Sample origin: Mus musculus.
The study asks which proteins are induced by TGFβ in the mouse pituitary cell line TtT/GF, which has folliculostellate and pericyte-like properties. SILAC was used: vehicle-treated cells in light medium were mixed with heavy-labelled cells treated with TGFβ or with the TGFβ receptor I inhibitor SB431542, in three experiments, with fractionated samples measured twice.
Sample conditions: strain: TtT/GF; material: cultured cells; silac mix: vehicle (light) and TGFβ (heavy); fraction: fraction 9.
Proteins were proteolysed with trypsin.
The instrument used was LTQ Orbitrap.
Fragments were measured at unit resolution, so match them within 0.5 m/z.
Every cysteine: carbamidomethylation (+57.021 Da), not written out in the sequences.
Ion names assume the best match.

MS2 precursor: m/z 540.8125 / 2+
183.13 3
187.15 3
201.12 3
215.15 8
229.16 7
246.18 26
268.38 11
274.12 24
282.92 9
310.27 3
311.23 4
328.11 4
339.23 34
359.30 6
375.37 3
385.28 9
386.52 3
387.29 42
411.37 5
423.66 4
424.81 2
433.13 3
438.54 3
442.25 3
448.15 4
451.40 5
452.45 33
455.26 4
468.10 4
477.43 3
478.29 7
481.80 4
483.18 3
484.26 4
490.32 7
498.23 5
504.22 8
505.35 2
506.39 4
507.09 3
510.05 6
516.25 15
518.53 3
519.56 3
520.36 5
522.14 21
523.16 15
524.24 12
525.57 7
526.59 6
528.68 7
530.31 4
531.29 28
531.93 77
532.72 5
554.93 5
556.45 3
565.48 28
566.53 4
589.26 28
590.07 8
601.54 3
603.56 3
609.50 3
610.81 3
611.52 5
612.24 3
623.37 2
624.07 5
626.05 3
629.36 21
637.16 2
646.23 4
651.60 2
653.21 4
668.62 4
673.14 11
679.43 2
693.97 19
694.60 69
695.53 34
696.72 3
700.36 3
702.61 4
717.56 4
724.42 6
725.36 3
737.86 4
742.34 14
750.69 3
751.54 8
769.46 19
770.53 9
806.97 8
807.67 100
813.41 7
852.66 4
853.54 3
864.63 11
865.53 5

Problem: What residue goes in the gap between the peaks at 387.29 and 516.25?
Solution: A difference of 128.96 is observed; it matches glutamate (E), residue mass 129.04.

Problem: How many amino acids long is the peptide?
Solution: 9 residues in total.

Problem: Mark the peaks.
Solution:
| m/z | ion |
|---|---|
| 268.38 | y2 |
| 339.23 | y3 |
| 452.45 | y4 |
| 565.48 | y5 |
| 694.60 | y6 |
| 807.67 | y7 |
| 274.12 | b2 |
| 387.29 | b3 |
| 516.25 | b4 |
| 629.36 | b5 |
| 742.34 | b6 |
| 724.42 | b6-H2O |
| 246.18 | a2 |
| 359.30 | a3 |
| 531.93 | parent-H2O²⁺ |
| 566.53 | y5 isotope |
| 695.53 | y6 isotope |
| 725.36 | b6-H2O isotope |

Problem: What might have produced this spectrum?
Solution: CLIEILASR[Label:13C(6)]
Posterior probability: 0.99
Competing matches: none

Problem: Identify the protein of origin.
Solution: Annexin A10 (Anxa10, Q9QZ10), residues 111 to 119; number of other genes with the same peptide: 3.

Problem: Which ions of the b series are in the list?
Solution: b2, b3, b4, b5 and b6.

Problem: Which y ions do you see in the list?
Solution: y2, y3, y4, y5, y6 and y7.

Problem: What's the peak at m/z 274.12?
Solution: The peak at m/z 274.12 belongs to b2, i.e. the first 2 residues (CL), charge 1+.